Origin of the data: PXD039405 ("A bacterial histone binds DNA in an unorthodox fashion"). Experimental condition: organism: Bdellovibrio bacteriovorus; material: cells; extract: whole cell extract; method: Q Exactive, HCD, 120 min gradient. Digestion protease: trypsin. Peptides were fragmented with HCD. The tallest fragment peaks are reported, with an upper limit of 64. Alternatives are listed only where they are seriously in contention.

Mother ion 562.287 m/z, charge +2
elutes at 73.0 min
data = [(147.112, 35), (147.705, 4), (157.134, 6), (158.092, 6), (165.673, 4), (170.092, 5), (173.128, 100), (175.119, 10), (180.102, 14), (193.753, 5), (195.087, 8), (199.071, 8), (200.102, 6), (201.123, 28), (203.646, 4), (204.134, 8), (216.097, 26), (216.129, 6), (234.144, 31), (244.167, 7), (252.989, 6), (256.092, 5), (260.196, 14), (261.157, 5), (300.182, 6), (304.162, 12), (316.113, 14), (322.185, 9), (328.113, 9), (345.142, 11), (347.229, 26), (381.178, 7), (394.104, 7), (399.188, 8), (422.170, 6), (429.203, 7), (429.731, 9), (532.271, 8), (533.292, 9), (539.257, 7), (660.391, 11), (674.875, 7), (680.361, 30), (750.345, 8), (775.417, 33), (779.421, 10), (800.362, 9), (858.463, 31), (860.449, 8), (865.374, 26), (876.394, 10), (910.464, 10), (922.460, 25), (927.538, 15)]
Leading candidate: TNEVFTGDIK [0.99]
Chemical formula: C49H78N12O18
Monoisotopic mass: 1122.5557 Da
Share of listed intensity explained: 21%
Bonds covered: 6 of 9
Precursor neutral mass: 1122.559 Da
Residues the ladder does not order: T1-N2, T6-D8
Interpreted peaks:
y(1)	147.112
y(6)	680.361
b(2)	216.097
y(2)	260.196
b(3)	345.142
y(7)	779.421
y(5)	533.292
b(3)-NH3	328.113
b(2)-NH3	199.071